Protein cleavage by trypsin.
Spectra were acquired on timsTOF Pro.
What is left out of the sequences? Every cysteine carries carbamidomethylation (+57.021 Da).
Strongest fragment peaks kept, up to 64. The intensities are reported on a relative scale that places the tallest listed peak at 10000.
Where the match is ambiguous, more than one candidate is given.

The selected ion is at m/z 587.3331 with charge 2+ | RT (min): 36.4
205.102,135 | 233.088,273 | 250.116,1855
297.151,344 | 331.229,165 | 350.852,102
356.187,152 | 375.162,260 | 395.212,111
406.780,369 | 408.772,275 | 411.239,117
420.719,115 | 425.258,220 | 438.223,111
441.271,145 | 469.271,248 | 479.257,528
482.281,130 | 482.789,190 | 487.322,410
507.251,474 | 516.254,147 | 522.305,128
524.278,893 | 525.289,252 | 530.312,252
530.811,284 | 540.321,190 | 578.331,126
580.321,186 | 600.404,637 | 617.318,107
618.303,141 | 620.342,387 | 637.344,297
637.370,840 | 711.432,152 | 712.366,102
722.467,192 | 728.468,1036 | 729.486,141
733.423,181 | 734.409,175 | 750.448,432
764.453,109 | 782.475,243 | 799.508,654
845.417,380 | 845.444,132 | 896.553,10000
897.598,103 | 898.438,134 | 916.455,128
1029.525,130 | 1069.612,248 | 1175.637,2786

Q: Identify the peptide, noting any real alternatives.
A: NYPAQLNILK, confident, 99%

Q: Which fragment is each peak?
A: y4 487.322, y5 +L 600.404, y6 +Q 728.468, y7 +A 799.508, y8 +P 896.553, y9++ +Y 530.312, b3 +NYP 375.162, y6-NH3 711.432, y7-NH3 782.475, a2 250.116, prec-H2O++ 578.331, PAQLN internal 524.278, y9++ iso1 530.811

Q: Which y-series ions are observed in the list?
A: y4, y5, y6, y7, y8 and y9.